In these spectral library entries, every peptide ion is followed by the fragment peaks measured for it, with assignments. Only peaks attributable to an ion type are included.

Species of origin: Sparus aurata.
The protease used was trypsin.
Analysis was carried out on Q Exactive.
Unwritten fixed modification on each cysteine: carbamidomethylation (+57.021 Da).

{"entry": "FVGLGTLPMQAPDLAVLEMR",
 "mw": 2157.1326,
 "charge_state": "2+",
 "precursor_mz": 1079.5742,
 "mzs": [171.1123, 219.1488, 247.1441, 304.1650, 306.1587, 357.1579, 389.2519, 417.2485, 428.1945, 435.2007, 474.2684, 557.3084, 670.3923, 831.4746, 1043.5564, 1114.5905, 1242.6453, 1243.6542, 1453.7223, 1470.7422, 1741.8870],
 "intensities": [5, 7, 5, 6, 7, 4, 4, 5, 5, 4, 5, 7, 11, 16, 19, 16, 6, 6, 6, 100, 6],
 "label": ["internal-GL", "a2", "b2", "b3", "y2", "internal-PMQ", "a4", "b4", "internal-PMQA", "y3", "b5", "b6-H2O", "b7-H2O", "y7", "y9", "y10", "y11", "y11 isotope", "y13-NH3", "y13", "y16"]}
Conf.: almost certain